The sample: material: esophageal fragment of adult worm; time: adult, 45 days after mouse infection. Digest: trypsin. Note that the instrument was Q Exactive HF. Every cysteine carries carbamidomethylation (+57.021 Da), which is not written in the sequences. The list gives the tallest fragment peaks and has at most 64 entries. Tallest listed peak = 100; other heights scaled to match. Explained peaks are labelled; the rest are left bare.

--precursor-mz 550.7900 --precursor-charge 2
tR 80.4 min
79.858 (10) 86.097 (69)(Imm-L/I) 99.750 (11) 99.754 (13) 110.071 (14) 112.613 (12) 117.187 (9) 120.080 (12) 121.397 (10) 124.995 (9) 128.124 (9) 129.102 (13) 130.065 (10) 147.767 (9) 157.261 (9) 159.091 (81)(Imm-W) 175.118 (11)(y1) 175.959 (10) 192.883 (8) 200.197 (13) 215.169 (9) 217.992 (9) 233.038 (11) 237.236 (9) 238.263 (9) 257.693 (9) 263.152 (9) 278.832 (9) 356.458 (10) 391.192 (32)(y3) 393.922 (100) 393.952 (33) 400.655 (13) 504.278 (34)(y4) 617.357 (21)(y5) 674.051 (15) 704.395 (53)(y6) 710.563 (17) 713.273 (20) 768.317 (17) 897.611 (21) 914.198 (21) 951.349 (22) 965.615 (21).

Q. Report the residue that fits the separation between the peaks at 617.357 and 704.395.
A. gap=87.038; residue=serine (S); residue mass=87.032

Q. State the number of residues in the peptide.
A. It contains 9 residues.

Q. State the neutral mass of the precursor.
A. From (m/z − 1.00728) × 2 we get 1099.565 Da.

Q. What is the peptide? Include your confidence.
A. [Gln->pyro-Glu]-QVWSLITDR (prob. 0.99)

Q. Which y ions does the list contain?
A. y1, y3, y4, y5 and y6.

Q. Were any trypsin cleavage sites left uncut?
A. Missed sites: 0.